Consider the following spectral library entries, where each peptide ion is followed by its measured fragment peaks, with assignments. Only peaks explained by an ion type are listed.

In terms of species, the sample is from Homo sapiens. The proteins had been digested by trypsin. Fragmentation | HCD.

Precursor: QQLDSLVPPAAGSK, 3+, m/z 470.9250
129.102	5	y1-18
240.097	8	b2-17
257.124	7	b2
265.650	9	y6(2+)
291.166	4	y3
298.139	5	LDS-18 internal
314.176	64	y7(2+)
316.150	4	LDS internal
337.188	4	PPAA internal
353.180	6	b3-17
362.204	7	y4
433.240	7	y5
467.224	6	b4-18
468.209	7	b4-17
481.240	4	PPAAGS internal
512.279	4	y6-18
530.293	47	y6
554.255	10	b5-18
555.240	9	b5-17
572.266	12	b5
609.335	9	y7-18
627.345	100	y7
657.354	4	a6
667.340	11	b6-18
685.351	13	b6
How sure: confident